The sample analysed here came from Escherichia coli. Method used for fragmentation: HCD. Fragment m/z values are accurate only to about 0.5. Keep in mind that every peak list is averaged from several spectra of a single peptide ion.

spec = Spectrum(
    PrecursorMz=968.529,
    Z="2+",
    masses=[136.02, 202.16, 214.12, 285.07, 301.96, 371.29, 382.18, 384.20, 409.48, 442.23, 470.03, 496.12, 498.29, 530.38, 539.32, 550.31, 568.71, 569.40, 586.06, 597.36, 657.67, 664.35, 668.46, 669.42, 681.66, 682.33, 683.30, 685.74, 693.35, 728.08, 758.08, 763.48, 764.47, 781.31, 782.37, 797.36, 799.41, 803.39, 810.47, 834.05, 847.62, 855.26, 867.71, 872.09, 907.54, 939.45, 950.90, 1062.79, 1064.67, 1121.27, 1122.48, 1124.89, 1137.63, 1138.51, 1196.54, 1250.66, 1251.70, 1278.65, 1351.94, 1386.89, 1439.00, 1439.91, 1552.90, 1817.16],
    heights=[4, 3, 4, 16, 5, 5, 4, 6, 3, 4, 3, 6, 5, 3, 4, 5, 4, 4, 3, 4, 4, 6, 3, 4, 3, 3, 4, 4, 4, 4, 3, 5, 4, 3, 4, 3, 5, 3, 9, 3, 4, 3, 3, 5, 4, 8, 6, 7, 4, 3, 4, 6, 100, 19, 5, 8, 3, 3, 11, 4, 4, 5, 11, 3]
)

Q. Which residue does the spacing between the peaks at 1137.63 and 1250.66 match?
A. The observed gap, 113.03, agrees with the residue mass of leucine or isoleucine (L/I), 113.08.

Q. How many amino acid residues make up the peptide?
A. Length: 19 residues.

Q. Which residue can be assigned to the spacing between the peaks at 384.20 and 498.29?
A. The gap amounts to 114.09; the matching residue is asparagine (N) at residue mass 114.04.

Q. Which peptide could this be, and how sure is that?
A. NVAVNSTLPTEPATVAPVR (very strong, 99%)

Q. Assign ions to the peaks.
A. y11 at 1137.63, y11 13C at 1138.51, b3 at 285.07, y13 at 1351.94, y15 at 1552.90, y8 at 810.47, y12 at 1250.66, y9 at 939.45, b4 at 384.20, b8 at 799.41, y3 at 371.29, b5 at 498.29, y11++ at 569.40, b2 at 214.12, b8-NH3 at 782.37, b7-NH3 at 669.42, y4 at 442.23, b7-H2O at 668.46, y12 13C at 1251.70

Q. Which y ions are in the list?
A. y3, y4, y8, y9, y11, y12, y13 and y15.